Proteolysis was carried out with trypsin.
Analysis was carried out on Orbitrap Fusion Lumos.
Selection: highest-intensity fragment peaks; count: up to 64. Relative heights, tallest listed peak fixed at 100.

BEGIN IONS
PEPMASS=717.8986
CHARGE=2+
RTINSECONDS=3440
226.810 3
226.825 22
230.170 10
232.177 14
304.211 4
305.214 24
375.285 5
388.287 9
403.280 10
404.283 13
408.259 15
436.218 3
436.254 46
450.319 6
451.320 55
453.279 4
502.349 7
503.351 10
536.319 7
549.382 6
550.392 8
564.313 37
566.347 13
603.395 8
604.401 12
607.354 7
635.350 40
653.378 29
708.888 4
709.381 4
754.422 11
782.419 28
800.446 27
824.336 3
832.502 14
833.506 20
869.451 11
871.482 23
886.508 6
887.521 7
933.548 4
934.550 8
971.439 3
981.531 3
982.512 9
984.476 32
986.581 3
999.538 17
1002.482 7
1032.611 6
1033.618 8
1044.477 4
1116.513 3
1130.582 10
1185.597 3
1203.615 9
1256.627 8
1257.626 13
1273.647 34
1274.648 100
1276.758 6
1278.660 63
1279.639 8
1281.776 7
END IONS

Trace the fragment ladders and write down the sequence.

Precursor record: m/z 717.8986 | charge 2+ | neutral mass 1433.783 Da.

For the y series, read from the C-terminus and start from water plus a proton (19.018):
y1 451.320: +432.302 = K(+304.21)
y2 566.347: +115.027 = D
y3 653.378: +87.031 = S
y4 800.446: +147.068 = F
y5 871.482: +71.036 = A
y6 999.538: +128.056 = Q
From the last y ion to the intact peptide (MH+): 435.25 = M with the terminal +304.21

From a start of one proton (1.007), the b ions read from the N-terminal end:
b1 436.254: +435.247 = M with the terminal +304.21
b2 564.313: +128.059 = Q
b3 635.350: +71.037 = A
b4 782.419: +147.069 = F
b5 869.451: +87.032 = S
b6 984.476: +115.025 = D
What is left from the last b ion to MH+ less water: 432.30 = K(+304.21)

Match: [TMTpro]-MQAFSDK[TMTpro], calculated mass 1433.783 Da.

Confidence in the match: 0.99
Peak annotations:
cleaved tag	305.214
a1	408.259
b1	436.254
y1	451.320
a2	536.319
b2	564.313
y2	566.347
a3	607.354
b3	635.350
y3	653.378
prec-H2O^2+	708.888
prec-NH3^2+	709.381
a4	754.422
b4	782.419
y4	800.446
b5	869.451
y5	871.482
y6-H2O	981.531
y6-NH3	982.512
b6	984.476
y6	999.538